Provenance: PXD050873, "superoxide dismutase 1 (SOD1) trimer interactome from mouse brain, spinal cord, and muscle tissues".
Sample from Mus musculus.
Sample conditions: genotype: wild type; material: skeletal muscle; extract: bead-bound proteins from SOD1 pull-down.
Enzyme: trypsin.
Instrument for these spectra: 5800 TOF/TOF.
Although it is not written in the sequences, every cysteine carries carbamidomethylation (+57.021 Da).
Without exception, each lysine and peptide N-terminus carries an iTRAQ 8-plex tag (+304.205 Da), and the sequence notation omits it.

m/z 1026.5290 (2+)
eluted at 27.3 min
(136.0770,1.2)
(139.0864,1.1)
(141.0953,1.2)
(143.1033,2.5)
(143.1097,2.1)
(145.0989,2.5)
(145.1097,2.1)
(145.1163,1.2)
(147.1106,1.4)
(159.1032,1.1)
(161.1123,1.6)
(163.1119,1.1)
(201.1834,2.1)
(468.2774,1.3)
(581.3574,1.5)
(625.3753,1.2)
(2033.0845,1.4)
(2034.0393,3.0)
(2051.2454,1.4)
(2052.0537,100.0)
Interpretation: YICDNQDTISSK, probability 90%
PTMs: only the fixed ones
Elemental formula: C73[13C]14H142N22[15N]2O30S
Calculated monoisotopic mass: 2051.0455 Da
Explained intensity: 80%
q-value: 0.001
Organism: Bos taurus
Neutral mass: 2051.043 Da
Ion assignments:
| m/z | ion |
|---|---|
| 136.08 | immonium Y |
| 468.28 | b1 |
| 581.36 | b2 |
| 625.38 | y3 |
| 2052.05 | precursor |